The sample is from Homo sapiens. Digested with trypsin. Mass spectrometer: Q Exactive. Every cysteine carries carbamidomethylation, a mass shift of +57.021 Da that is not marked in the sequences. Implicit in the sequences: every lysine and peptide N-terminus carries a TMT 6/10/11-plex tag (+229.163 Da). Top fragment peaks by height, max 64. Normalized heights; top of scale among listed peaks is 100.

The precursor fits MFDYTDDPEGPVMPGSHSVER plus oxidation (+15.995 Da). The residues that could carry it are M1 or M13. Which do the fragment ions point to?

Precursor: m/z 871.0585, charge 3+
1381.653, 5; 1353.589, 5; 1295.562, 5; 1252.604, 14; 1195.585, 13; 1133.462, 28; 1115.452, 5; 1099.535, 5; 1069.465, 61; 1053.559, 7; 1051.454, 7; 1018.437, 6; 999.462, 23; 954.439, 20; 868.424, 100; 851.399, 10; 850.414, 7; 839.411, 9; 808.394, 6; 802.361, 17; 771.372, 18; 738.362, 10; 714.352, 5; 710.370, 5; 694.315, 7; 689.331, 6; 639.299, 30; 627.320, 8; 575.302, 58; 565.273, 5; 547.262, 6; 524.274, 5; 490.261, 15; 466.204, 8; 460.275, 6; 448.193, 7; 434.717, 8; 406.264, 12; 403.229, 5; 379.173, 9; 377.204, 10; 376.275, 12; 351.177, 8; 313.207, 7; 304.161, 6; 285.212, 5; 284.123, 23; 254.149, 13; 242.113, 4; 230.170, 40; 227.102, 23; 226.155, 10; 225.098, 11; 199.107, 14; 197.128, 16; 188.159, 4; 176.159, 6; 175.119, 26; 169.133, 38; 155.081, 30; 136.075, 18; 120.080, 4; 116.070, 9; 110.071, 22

Answer: M1 (M(ox)FDYTDDPEGPVMPGSHSVER). Checked against b3 at 639.299, y9 at 999.462 and b7 at 1133.462: M1 fits, no fit for M13.

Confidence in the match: 0.99
Fragment ions: imm. H = 110.071; imm. F = 120.080; imm. Y = 136.075; internal GP = 155.081; internal PV-CO = 169.133; y1 = 175.119; internal PV = 197.128; internal PE-CO = 199.107; internal SH = 225.098; internal PE = 227.102; intact tag = 230.170; internal PGS = 242.113; internal GPV = 254.149; internal PEG = 284.123; y2 = 304.161; b1 = 377.204; internal PGSH = 379.173; y3 = 403.229; y8^2 = 434.717; b2-CH4SO = 460.275; internal PGSHS = 466.204; y4 = 490.261; b2 = 524.274; internal PGSHSV = 565.273; b3-CH4SO = 575.302; y5 = 627.320; b3 = 639.299; y6 = 714.352; b4-CH4SO = 738.362; y7 = 771.372; b4 = 802.361; b5-CH4SO = 839.411; y8-H2O = 850.414; y8-NH3 = 851.399; y8 = 868.424; b6-CH4SO = 954.439; y9 = 999.462; b6 = 1018.437; b7-CH4SO = 1069.465; b7-H2O = 1115.452; b7 = 1133.462; y11 = 1195.585; y12 = 1252.604; b9-CH4SO = 1295.562; y13 = 1381.653